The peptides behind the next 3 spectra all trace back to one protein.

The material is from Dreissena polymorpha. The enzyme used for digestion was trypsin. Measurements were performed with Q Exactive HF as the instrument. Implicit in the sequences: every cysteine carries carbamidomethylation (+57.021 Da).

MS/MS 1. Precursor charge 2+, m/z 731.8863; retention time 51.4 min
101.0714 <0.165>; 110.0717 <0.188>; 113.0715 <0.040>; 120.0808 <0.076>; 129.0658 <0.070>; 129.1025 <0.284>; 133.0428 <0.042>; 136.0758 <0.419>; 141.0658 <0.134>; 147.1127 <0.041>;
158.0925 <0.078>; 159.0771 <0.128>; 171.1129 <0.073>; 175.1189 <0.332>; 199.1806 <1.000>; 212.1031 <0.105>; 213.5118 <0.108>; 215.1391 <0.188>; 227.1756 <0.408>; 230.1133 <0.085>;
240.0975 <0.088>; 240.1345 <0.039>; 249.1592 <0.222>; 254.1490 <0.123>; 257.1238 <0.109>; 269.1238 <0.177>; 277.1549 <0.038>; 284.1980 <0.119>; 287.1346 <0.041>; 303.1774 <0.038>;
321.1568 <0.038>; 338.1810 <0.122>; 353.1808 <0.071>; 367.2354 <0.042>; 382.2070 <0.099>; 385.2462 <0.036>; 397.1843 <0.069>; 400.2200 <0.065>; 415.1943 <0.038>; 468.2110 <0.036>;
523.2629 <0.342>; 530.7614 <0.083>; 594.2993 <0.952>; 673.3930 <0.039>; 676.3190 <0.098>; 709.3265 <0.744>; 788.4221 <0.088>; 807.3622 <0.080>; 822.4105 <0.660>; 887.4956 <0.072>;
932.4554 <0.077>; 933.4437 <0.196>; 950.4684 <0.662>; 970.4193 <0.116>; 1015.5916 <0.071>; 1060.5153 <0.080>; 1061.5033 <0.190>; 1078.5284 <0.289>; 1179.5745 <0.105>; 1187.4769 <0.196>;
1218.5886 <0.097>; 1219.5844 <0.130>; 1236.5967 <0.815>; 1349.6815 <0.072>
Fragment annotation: y1 +R = 175.1189, y2 +Y = 338.1810, y4 +GQ = 523.2629, y5 +A = 594.2993, y6 +D = 709.3265, y7 +L = 822.4105, y8 +Q = 950.4684, y9 +Q = 1078.5284, y10 +T = 1179.5745, y11 +G = 1236.5967, y12 +L = 1349.6815, b2 +IL = 227.1756, b3 +G = 284.1980, b4 +T = 385.2462, y1-17 = 158.0925, y2-17 = 321.1568, y8-18 = 932.4554, y8-17 = 933.4437, y9-18 = 1060.5153, y9-17 = 1061.5033, y9-18^2+ = 530.7614, y11-18 = 1218.5886, b4-18 = 367.2354, a2 = 199.1806, int. AG = 129.0658, int. GT-18 = 141.0658, int. GT = 159.0771, int. LG = 171.1129, int. TQ-18 = 212.1031, int. TQ = 230.1133, int. QQ = 257.1238, int. GTQ-18 = 269.1238, int. GTQ = 287.1346, int. LGTQ = 400.2200, int. GTQQ = 415.1943, imm(Q) = 101.0714, imm(Y) = 136.0758, y11-18 iso1 = 1219.5844
Peptide candidates:
1. ILGTQQLDAGQYR 99%

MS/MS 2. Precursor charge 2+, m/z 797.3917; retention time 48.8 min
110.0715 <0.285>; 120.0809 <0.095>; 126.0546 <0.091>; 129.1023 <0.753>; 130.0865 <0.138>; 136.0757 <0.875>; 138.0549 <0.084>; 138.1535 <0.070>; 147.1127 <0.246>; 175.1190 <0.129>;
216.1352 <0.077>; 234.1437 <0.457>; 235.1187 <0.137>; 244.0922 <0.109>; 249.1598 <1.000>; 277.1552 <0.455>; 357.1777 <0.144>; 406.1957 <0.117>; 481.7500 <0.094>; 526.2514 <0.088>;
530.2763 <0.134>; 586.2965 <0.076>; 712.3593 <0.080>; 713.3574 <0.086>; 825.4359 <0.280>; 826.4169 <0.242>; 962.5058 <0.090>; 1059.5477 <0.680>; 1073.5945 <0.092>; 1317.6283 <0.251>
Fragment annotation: y1 +K = 147.1127, y2 +S = 234.1437, y4 +YE = 526.2514, y6 +SV = 712.3593, y7 +I = 825.4359, y8^2+ +H = 481.7500, y9 +P = 1059.5477, y9^2+ = 530.2763, y11 +EE = 1317.6283, b2 +YI = 277.1552, b3 +E = 406.1957, y1-18 = 129.1023, y1-17 = 130.0865, y2-18 = 216.1352, a2 = 249.1598, int. PH = 235.1187, imm(H) = 110.0715, imm(Y) = 136.0757
Peptide candidates:
1. YIEEPHISVYESK 99%

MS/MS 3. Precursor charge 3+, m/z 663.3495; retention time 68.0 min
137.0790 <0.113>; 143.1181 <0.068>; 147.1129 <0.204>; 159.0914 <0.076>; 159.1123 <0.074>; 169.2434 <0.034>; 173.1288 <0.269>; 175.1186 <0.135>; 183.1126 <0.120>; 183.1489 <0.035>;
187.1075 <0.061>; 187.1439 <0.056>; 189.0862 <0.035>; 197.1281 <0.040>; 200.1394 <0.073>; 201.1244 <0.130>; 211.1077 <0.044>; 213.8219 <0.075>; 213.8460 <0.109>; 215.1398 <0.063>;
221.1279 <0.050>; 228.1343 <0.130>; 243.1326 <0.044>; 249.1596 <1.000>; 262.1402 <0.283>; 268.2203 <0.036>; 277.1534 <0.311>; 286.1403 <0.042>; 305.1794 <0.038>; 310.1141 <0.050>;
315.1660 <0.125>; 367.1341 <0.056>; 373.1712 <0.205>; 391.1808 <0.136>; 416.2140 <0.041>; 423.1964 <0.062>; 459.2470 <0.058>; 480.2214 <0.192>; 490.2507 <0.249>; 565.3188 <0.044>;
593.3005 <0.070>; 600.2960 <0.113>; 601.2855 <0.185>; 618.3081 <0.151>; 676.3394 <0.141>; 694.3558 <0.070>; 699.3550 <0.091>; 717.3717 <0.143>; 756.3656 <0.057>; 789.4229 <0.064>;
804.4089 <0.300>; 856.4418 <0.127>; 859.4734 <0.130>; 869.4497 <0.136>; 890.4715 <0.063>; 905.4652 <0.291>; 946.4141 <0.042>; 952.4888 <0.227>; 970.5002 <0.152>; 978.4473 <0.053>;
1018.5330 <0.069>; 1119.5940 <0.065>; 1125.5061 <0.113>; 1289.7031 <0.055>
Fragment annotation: y1 +K = 147.1129, y2 +D = 262.1402, y3 +E = 391.1808, y4 +V = 490.2507, y5 +Q = 618.3081, y6 +V = 717.3717, y7 +S = 804.4089, y8 +T = 905.4652, y9 +I = 1018.5330, y10 +T = 1119.5940, y12 +GL = 1289.7031, y16^2+ = 856.4418, b2 +YL = 277.1534, b6 = 699.3550, b7 +G = 756.3656, b8 +L = 869.4497, b9 +T = 970.5002, y3-18 = 373.1712, y5-18 = 600.2960, y5-17 = 601.2855, b9-18 = 952.4888, a2 = 249.1596, int. SV-28 = 159.1123, int. SV = 187.1075, int. LT-28 = 187.1439, int. TS = 189.0862, int. LT-18 = 197.1281, int. VQ-28 = 200.1394, int. LT = 215.1398, int. VQ = 228.1343, int. LGD = 286.1403, int. GDH = 310.1141, int. SVQ = 315.1660, int. GDHG = 367.1341, int. TSVQ = 416.2140, int. LGDH = 423.1964
Peptide candidates:
1. YLLGDHGLTITSVQVEDK 99%

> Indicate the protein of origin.
Ig-like domain-containing protein (DPMN_144864, A0A9D4F2V6).

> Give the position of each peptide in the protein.
YIEEPHISVYESK (118-130), ILGTQQLDAGQYR (178-190), YLLGDHGLTITSVQVEDK (541-558).

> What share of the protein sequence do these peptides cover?
7% of the sequence (44 out of 607 residues).